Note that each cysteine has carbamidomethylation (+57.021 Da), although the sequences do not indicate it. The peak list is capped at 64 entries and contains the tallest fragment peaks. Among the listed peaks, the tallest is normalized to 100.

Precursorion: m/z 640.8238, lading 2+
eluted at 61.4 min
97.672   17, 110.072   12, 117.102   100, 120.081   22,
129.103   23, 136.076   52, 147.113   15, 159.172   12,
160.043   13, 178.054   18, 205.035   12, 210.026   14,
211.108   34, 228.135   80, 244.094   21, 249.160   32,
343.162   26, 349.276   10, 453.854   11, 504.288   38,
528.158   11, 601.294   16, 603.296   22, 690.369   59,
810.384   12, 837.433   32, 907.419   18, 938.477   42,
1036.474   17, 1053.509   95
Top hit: VQDTFWSNRK
Confidence: 0.99
Mods: none
Precursor mass error: +1.6 ppm
Backbone bonds with an ion: 6 of 9
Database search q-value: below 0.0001
Organism: Leishmania tarentolae
Neutral mass: 1279.633 Da
Peak identities: imm(F) (120.081) | y1-H2O (129.103) | y1 (147.113) | b2-NH3 (211.108) | b2 (228.135) | internal-QD (244.094) | b3 (343.162) | y4 (504.288) | y5 (690.369) | y6 (837.433) | y7 (938.477) | y8-NH3 (1036.474) | y8 (1053.509)

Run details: Species listed for the study: Leishmania tarentolae and Trypanosoma cruzi cruzi. Enzyme used for proteolysis: trypsin. Recorded on Q Exactive.